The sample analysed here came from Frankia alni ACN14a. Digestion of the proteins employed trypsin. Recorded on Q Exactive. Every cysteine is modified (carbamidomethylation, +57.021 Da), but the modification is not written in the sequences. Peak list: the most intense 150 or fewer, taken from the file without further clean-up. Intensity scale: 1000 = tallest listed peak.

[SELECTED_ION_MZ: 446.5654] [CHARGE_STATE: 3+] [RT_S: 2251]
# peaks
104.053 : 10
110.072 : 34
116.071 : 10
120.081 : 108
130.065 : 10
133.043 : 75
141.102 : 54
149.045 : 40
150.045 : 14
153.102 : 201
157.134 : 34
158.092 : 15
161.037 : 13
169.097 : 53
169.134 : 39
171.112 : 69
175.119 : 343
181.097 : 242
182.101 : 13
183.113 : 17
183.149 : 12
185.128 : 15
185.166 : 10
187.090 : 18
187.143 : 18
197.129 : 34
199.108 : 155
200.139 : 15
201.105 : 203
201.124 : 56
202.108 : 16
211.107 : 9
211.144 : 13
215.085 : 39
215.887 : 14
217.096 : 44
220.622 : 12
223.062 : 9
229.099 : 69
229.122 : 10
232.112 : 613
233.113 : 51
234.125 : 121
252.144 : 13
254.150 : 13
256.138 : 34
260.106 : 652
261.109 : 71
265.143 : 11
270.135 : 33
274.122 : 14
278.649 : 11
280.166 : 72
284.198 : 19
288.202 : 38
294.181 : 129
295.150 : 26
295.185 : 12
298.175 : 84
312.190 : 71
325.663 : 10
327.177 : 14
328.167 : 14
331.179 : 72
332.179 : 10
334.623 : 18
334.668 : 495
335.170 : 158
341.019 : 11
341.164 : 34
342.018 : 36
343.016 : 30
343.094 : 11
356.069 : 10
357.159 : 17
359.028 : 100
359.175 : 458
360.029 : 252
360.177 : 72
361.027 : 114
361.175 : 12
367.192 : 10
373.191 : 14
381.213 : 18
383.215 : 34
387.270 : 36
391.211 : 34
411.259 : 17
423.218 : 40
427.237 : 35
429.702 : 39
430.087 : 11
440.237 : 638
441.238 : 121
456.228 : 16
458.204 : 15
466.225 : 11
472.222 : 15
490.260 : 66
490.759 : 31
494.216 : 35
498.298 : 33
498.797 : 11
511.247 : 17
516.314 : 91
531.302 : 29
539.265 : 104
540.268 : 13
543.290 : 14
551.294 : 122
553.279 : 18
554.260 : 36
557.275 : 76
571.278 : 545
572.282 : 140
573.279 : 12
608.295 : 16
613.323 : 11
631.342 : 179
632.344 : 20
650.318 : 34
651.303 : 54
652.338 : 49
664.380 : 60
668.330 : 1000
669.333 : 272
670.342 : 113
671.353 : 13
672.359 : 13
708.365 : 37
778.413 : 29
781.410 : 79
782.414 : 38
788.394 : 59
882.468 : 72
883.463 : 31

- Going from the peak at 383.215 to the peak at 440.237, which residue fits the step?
  The difference is 57.022, which corresponds to glycine (G), residue mass 57.021.

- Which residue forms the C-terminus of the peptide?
  R (arginine).

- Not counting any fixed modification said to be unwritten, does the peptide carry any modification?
  No, nothing to report.

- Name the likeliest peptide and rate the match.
  CVVPTLPMGAHR
Assignment confidence: almost certain
Other contenders: -

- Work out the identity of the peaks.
  175.119 = y1; 383.215 = y3; 440.237 = y4; 220.622 = y4++; 571.278 = y5; 668.330 = y6; 334.668 = y6++; 781.410 = y7; 391.211 = y7++; 882.468 = y8; 490.260 = y9++; 327.177 = y9+++; 260.106 = b2; 359.175 = b3; 456.228 = b4; 557.275 = b5; 158.092 = y1-NH3; 295.150 = y2-NH3; 651.303 = y6-NH3; 341.164 = b3-H2O; 539.265 = b5-H2O; 133.043 = a1; 232.112 = a2; 331.179 = a3; 169.134 = int VP-CO; 171.112 = int PT-CO; 181.097 = int PT-H2O; 183.149 = int LP-CO; 197.129 = int VP; 199.108 = int PT; 201.105 = int PM-CO; 211.144 = int LP; 229.099 = int PM; 280.166 = int VPT-H2O; 294.181 = int PTL-H2O; 298.175 = int VPT; 312.190 = int PTL; 357.159 = int PMGA; 411.259 = int VPTL; 494.216 = int PMGAH; 104.053 = immonium M; 110.072 = immonium H; 182.101 = int PT-H2O iso1; 202.108 = int PM-CO iso1; 233.113 = a2 iso1; 261.109 = b2 iso1; 295.185 = int PTL-H2O iso1; 332.179 = a3 iso1; 335.170 = y6++ iso1; 360.177 = b3 iso1; 441.238 = y4 iso1; 490.759 = y9++ iso1; 540.268 = b5-H2O iso1; 572.282 = y5 iso1; 669.333 = y6 iso1; 670.342 = y6 iso2; 782.414 = y7 iso1
Likely co-fragmented peptide: NFDEVLR (2+, m/z 446.73): 288.202 = y2; 387.270 = y3; 516.314 = y4; 631.342 = y5; 778.413 = y6